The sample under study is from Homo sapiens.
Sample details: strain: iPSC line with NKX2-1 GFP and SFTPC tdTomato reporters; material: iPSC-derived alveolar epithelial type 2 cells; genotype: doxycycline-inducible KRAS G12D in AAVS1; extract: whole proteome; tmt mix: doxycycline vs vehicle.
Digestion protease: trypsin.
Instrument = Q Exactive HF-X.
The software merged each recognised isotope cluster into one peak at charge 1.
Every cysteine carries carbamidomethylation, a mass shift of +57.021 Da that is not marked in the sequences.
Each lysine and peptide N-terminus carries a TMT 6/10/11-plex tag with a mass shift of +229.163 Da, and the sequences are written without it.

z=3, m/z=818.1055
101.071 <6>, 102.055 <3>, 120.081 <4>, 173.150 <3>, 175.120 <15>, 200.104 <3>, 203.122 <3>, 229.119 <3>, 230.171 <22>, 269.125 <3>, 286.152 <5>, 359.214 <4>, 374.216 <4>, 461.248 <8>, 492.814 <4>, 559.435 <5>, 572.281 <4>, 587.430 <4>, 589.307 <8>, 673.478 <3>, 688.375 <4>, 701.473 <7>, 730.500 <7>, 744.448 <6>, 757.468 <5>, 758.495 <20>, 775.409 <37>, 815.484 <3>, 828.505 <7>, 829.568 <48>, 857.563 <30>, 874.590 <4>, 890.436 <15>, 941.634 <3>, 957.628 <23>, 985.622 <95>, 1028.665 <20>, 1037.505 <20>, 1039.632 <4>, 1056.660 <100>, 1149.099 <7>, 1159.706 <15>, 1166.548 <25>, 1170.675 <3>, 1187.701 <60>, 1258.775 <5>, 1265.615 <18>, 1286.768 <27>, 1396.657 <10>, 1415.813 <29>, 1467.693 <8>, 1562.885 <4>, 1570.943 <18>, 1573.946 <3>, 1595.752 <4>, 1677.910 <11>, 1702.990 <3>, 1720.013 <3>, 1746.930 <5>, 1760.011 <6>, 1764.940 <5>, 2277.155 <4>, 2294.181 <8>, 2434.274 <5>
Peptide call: KNGVQAMVEFDSVQSAQR
Confidence: near certain, 99%
PTMs: only the fixed ones | Molecular formula: C99[13C]8H176N28[15N]2O33S | Theoretical neutral mass: 2451.2946 Da | Error: +0.0 ppm | Bond coverage: 16 of 17 | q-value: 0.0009 | Protein's organism: Homo sapiens | Measured neutral mass: 2451.295 Da | Residues the ladder does not order: A16-Q17
Identified fragments: b6+ (1056.660), b5+ (985.622), b7+ (1187.701), a4+ (829.568), y7+ (775.409), b4+ (857.563), b9+ (1415.813), b8+ (1286.768), y10+ (1166.548), a5+ (957.628), whole tag (230.171), b3+ (758.495), y9+ (1037.505), a6+ (1028.665), y11+ (1265.615), y1+ (175.120), y8+ (890.436), a7+ (1159.706), b11+ (1677.910), y12+ (1396.657), y13+ (1467.693), y5+ (589.307), y4+ (461.248), b2+ (701.473), a3+ (730.500), imm(Q) (101.071), y2-NH3+ (286.152), b12-H2O+ (1746.930), a8+ (1258.775), b12+ (1764.940), a1+ (559.435), y14+ (1595.752), y6+ (688.375), b6-NH3+ (1039.632), imm(F) (120.081), y3+ (374.216), b10+ (1562.885), b1+ (587.430), y5-NH3+ (572.281), int(QA) (200.104), int(VE) (229.119), b7-NH3+ (1170.675), a2+ (673.478), imm(E) (102.055)